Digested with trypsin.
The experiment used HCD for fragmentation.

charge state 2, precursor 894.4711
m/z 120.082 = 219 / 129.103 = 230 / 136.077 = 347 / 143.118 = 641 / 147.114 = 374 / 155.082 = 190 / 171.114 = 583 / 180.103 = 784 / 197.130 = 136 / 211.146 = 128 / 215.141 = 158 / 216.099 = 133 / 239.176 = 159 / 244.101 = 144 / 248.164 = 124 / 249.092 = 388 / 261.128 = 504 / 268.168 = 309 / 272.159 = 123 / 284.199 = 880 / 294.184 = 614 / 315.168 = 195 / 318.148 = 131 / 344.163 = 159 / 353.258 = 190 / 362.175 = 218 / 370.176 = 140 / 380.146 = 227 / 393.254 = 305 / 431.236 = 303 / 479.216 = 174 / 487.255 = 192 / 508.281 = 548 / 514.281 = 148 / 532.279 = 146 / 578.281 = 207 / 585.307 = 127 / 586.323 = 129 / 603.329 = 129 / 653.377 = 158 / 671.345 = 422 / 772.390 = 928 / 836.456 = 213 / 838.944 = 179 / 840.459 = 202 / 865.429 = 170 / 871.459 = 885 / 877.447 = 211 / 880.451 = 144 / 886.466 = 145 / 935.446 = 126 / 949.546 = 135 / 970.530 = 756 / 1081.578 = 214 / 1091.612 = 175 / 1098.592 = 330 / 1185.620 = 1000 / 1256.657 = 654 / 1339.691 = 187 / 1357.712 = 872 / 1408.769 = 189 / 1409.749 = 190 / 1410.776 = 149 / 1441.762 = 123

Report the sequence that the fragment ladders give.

Given a precursor m/z of 894.4711 and a charge of 2+, the neutral mass equals 1786.928 Da.

From a start of water plus a proton (19.018), the y ions read from the C-terminal end:
y1 147.114: +128.096 = K
y2 294.184: +147.070 = F
y3 393.254: +99.070 = V
y4 508.281: +115.027 = D
y5 671.345: +163.064 = Y
y6 772.390: +101.045 = T
y7 871.459: +99.069 = V
y8 970.530: +99.071 = V
y9 1098.592: +128.062 = Q
y10 1185.620: +87.028 = S
y11 1256.657: +71.037 = A
y12 1357.712: +101.055 = T
MH+ minus the last y ion: 430.22 = a stretch that the mass alone does not identify

b-ion ladder, read starting at the N-terminus, from a single proton (1.007):
b2 171.114: +170.107 = a mass that would fit A + V, or G + L/I
b3 284.199: +113.085 = L/I
b4 431.236: +147.037 = M(+15.99)
b5 532.279: +101.043 = T
b6 603.329: +71.050 = A

Result: [170.107 Da]LM[Oxidation]TASQVVTYDVFK, incomplete where a mass is shown. I and L are not distinguished.

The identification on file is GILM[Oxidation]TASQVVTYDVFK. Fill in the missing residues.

GI weighs 170.106, for the gap of 170.107.
The whole peptide comes to 1786.918 Da, against 1786.928 measured.

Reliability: 99%
Assigned peaks: 147.114: y1+, 294.184: y2+, 393.254: y3+, 508.281: y4+, 671.345: y5+, 772.390: y6+, 871.459: y7+, 970.530: y8+, 1098.592: y9+, 1185.620: y10+, 1256.657: y11+, 1357.712: y12+, 171.114: b2+, 284.199: b3+, 431.236: b4+, 532.279: b5+, 603.329: b6+, 129.103: y1-H2O+, 1339.691: y12-H2O+, 585.307: b6-H2O+, 143.118: a2+, 216.099: internal SQ, 249.092: internal M[Oxidation]T, 261.128: internal LM[Oxidation], 315.168: internal SQV, 362.175: internal LM[Oxidation]T, 380.146: internal TYD, 479.216: internal VTYD, 120.082: imm F, 136.077: imm Y
Looks chimeric with: LPGISETAAIFAGVDVTK (2+, m/z 895.00): 211.146: b2+, 248.164: y2+, 268.168: b3+, 836.456: y8+, 949.546: y9+, 1091.612: y11+